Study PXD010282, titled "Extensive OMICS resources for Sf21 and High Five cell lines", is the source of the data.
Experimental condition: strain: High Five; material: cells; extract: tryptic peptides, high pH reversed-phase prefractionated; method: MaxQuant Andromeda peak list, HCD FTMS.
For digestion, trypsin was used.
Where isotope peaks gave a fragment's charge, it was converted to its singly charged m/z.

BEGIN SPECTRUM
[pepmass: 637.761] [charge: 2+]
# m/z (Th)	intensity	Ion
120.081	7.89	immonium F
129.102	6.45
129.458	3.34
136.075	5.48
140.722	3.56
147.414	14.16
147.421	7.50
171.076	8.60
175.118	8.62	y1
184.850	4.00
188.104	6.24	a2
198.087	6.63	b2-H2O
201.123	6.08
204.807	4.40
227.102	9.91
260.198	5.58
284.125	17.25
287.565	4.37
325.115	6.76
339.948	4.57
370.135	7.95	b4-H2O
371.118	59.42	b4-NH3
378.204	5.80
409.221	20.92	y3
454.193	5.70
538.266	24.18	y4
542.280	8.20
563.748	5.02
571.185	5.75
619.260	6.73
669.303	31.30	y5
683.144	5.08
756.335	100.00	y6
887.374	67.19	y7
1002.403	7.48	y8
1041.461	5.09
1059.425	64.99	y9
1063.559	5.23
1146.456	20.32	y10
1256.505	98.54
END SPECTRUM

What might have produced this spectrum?
QSGDMSMESFR (0.99)

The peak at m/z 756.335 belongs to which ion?
At m/z 756.335 the ion is y6, which denotes the last 6 residues (SMESFR), charge 1+.